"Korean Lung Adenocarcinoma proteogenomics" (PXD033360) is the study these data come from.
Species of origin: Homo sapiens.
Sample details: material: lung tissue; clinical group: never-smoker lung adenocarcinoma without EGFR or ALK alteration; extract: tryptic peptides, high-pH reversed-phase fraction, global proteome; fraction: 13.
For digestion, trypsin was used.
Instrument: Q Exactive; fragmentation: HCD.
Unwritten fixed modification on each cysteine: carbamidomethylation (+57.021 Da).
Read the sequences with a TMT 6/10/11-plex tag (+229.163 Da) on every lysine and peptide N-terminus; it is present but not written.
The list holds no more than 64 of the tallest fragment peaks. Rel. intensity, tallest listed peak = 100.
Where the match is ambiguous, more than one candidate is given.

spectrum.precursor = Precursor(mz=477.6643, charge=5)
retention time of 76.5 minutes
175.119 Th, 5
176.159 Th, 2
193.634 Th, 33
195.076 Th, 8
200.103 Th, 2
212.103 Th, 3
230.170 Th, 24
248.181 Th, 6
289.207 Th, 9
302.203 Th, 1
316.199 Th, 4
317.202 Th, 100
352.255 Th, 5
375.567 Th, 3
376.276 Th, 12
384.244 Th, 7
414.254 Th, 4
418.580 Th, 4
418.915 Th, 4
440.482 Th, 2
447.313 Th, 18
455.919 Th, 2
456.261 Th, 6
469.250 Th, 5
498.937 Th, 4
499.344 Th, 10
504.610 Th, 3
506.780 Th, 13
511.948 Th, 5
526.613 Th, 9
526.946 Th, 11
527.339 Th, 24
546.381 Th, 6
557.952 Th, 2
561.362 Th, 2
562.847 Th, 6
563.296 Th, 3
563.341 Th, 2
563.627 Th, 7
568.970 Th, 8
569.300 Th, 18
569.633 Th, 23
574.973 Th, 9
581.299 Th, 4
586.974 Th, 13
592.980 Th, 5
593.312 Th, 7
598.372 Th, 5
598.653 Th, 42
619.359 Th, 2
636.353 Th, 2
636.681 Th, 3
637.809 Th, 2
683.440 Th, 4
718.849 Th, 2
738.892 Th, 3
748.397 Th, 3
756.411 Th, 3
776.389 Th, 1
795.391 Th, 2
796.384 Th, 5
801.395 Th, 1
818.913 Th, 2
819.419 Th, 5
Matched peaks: 230.170 is cleaved tag, 289.207 is a1, 317.202 is b1, 375.567 is y7+++, 376.276 is y1, 414.254 is b2, 418.580 is y8+++, 418.915 is y8+++ 13C, 447.313 is y2, 499.344 is a3, 504.610 is y10+++, 527.339 is b3, 546.381 is y3, 562.847 is y7++, 598.372 is b4, 683.440 is y4, 756.411 is y10++
Peptide call: SPLAQM[+15.9949]EEERREHVAK
Confidence in the match: probable
Lower-ranked matches: none found
Modified residues: oxidation on M6; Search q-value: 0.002; Species: Homo sapiens